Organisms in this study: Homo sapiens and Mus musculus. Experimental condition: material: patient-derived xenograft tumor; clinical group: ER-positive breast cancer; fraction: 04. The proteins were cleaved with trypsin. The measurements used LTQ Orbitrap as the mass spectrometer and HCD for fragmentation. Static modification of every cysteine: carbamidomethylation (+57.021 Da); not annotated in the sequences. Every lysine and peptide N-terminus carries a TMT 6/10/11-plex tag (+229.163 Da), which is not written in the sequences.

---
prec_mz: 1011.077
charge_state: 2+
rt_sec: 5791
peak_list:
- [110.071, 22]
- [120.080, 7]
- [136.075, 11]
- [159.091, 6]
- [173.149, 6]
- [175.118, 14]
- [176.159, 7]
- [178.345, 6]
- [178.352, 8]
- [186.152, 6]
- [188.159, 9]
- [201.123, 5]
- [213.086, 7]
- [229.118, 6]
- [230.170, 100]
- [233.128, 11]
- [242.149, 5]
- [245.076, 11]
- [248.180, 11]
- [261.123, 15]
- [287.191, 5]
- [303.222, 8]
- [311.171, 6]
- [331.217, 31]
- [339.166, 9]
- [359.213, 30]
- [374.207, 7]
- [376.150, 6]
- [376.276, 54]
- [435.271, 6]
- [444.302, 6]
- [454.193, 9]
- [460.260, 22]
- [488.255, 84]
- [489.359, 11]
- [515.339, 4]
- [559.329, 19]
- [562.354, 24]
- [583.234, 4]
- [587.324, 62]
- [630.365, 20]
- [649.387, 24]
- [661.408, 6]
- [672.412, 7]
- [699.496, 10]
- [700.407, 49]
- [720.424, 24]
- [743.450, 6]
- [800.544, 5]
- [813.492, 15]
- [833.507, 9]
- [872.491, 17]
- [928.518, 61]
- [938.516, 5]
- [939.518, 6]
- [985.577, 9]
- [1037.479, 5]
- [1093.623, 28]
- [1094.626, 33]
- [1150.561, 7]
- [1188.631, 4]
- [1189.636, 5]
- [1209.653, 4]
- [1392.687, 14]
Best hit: EEVLLDPYIASWK, very likely
Modifications: only the fixed ones; Molecular formula: C90[13C]8H151N17[15N]2O26; Theoretical neutral mass: 2020.1287 Da; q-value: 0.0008; Source protein: Ceramide-1-phosphate transfer protein (CPTP, Q5TA50); Observed mass: 2020.139 Da
Ion assignments:
376.276  y1
562.354  y2
649.387  y3
720.424  y4
833.507  y5
1093.623  y7
359.213  b1
488.255  b2
587.324  b3
700.407  b4
813.492  b5
928.518  b6
1188.631  b8
331.217  a1
460.260  a2
559.329  a3
672.412  a4
201.123  int. EV-28
213.086  int. DP
229.118  int. EV
233.128  int. PY-28
261.123  int. PY
374.207  int. PYI
376.150  int. DPY
136.075  Imm-Y
159.091  Imm-W
230.170  whole tag
1094.626  y7 iso1
1189.636  b8 iso1